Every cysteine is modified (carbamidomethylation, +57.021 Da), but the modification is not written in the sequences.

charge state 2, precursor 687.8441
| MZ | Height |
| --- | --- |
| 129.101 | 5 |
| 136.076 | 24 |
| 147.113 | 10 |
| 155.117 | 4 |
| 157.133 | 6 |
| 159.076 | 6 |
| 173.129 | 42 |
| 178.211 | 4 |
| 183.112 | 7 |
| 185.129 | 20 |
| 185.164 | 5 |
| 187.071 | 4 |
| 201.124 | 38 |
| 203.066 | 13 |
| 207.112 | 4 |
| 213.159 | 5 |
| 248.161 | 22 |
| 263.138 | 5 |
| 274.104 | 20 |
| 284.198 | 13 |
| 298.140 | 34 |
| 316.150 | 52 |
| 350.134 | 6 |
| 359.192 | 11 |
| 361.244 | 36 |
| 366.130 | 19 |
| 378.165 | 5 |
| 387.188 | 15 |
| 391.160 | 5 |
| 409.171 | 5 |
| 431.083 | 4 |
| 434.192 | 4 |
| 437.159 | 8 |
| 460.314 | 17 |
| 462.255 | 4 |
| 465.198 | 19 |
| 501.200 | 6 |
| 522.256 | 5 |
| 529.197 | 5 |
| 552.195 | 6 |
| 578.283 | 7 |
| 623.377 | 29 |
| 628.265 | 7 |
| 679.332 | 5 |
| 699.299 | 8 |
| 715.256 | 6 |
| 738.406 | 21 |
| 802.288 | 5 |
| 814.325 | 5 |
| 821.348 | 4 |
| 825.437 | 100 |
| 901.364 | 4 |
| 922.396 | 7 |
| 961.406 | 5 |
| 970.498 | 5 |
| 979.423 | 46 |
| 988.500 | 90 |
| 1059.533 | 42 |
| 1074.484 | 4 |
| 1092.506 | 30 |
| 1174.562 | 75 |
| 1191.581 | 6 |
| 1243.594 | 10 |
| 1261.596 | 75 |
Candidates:
#1 LSDAYSDYVLTK (99%)
Modified residues: none
Matched intensity: 78%
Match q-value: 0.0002
From protein: RNA exonuclease 5 (LOC113495914, A0A7E5VR12)
Observed mass: 1373.674 Da
Peak annotations: 129.101 = y1-H2O | 136.076 = immonium Y | 147.113 = y1 | 159.076 = int(DA-CO) | 173.129 = a2 | 183.112 = b2-H2O | 185.164 = int(VL-CO) | 187.071 = int(DA) | 201.124 = b2 | 203.066 = int(SD) | 213.159 = int(VL) | 248.161 = y2 | 263.138 = int(YV) | 274.104 = int(SDA) | 298.140 = b3-H2O | 316.150 = b3 | 350.134 = int(DAY) | 359.192 = a4 | 361.244 = y3 | 366.130 = int(YSD) | 378.165 = int(DYV) | 387.188 = b4 | 460.314 = y4 | 465.198 = int(SDYV) | 529.197 = int(YSDY) | 623.377 = y5 | 679.332 = p-NH3²⁺ | 738.406 = y6 | 825.437 = y7 | 970.498 = y8-H2O | 988.500 = y8 | 1059.533 = y9 | 1174.562 = y10 | 1243.594 = y11-H2O | 1261.596 = y11

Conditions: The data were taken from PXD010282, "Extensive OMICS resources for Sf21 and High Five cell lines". Organisms in this study: Spodoptera frugiperda and Trichoplusia ni. Conditions of this sample: strain: High Five; material: cells; extract: tryptic peptides, high pH reversed-phase prefractionated; method: MaxQuant Andromeda peak list, HCD FTMS. Digest: trypsin. Processing: isotope clusters collapsed and converted to charge 1; other peaks left as measured.